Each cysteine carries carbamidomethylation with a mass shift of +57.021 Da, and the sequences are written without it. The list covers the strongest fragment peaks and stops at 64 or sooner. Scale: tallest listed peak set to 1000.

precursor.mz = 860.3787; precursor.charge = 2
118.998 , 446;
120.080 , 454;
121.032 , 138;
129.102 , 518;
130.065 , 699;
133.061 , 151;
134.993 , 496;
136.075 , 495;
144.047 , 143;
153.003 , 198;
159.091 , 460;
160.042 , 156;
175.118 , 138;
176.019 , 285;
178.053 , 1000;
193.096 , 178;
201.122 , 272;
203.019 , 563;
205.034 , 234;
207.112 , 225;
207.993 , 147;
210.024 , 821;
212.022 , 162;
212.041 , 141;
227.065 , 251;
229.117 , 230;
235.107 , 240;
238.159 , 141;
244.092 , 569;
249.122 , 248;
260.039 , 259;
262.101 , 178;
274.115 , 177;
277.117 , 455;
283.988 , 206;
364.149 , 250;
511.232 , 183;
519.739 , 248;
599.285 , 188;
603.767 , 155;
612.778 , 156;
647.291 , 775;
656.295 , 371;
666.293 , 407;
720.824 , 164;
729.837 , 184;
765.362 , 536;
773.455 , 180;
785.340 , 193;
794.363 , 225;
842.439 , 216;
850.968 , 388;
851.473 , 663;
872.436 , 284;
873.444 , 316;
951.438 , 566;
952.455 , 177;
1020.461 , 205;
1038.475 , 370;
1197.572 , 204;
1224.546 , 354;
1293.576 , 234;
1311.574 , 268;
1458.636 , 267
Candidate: AGERHDVWSWSFEN, probability 99%
Explained intensity: 39%; Bond coverage: 8 of 13; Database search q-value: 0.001
Fragment ions: 647.291 b11-H2O 2+, 244.092 y2-H2O, 951.438 b8, 765.362 b7, 159.091 Imm-W, 120.080 Imm-F, 666.293 b6, 656.295 b11 2+, 1038.475 b9, 1224.546 b10, 1311.574 b11, 1458.636 b12, 364.149 internal SFE, 519.739 b9 2+, 1293.576 b11-H2O, 794.363 b13 2+, 1020.461 b9-H2O, 785.340 b13-H2O 2+, 729.837 b12 2+, 511.232 b9-NH3 2+, 262.101 y2, 720.824 b12-H2O 2+, 612.778 b10 2+, 603.767 b10-H2O 2+, 133.061 y1

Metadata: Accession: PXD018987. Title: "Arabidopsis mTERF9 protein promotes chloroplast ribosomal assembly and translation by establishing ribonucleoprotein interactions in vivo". The sample derives from Arabidopsis thaliana. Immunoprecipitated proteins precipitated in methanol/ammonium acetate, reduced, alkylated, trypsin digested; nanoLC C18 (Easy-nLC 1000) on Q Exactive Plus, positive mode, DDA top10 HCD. Digestion of the proteins employed trypsin.